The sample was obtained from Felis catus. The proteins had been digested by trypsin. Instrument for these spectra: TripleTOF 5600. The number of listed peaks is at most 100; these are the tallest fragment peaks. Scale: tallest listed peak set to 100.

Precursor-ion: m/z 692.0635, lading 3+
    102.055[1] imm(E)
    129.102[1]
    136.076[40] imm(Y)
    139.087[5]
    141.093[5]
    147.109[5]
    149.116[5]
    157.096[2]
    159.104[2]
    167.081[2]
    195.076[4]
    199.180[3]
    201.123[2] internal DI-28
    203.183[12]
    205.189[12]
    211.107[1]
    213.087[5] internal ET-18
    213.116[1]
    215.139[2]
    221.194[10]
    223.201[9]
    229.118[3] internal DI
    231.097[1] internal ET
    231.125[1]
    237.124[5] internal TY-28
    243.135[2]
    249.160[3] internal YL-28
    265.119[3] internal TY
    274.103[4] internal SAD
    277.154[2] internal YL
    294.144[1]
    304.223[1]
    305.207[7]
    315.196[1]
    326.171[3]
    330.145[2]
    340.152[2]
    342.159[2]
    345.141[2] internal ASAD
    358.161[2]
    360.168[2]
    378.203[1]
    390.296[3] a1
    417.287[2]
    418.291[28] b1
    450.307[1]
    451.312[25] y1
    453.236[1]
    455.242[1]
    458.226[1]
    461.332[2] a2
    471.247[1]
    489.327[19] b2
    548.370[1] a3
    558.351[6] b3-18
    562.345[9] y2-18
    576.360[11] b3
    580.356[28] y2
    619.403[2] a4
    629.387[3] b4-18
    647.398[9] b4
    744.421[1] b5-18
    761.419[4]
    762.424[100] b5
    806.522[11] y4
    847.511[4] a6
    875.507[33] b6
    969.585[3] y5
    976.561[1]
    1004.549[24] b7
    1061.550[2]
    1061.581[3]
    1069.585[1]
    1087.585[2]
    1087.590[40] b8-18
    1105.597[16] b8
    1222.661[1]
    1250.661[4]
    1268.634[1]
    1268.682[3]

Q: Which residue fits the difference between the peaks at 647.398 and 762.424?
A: Gap: 115.026 | Match: aspartate (D) | Residue mass: 115.027

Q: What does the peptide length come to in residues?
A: 13 residues in total.

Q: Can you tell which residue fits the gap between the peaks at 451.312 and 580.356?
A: Difference 129.044, in line with glutamate (E) (residue mass 129.043).

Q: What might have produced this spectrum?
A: {"[+304.2054]-LASADIETYLLEK[+304.2054]": "99%"}

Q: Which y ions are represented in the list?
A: y1, y2, y4 and y5.

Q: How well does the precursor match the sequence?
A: Error in ppm: -6.4 (calculated m/z 692.0679).

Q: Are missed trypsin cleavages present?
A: No, none.

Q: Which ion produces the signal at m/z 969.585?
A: m/z 969.585: y5, the last 5 residues (YLLEK), charge 1+.